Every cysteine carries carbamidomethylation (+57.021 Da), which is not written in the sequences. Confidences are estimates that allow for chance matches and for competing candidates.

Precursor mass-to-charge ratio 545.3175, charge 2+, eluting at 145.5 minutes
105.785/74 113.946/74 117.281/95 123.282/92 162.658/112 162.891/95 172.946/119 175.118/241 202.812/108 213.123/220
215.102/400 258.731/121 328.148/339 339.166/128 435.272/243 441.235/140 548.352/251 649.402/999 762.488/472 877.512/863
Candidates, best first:
1. [Acetyl]-AVDITLLFR: secure
Calculated mass: 1088.6230 Da | Mass error: -2.3 ppm | Share of listed intensity explained: 80% | Source protein: Syntaxin-18 (STX18, Q9P2W9) | Location: 2-10 | Species: Homo sapiens
What each peak is:
* 649.402 = y5
* 877.512 = y7
* 762.488 = y6
* 215.102 = internal-VD
* 328.148 = b3
* 548.352 = y4
* 435.272 = y3
* 175.118 = y1
* 213.123 = b2
* 441.235 = b4

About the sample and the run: The sample analysed here came from Homo sapiens. Sample details: material: retinal pigment epithelium, organelle-enriched fraction; clinical group: early AMD (Minnesota Grading System stage 2). Digestion was done with trypsin. MS used: Orbitrap Fusion Lumos.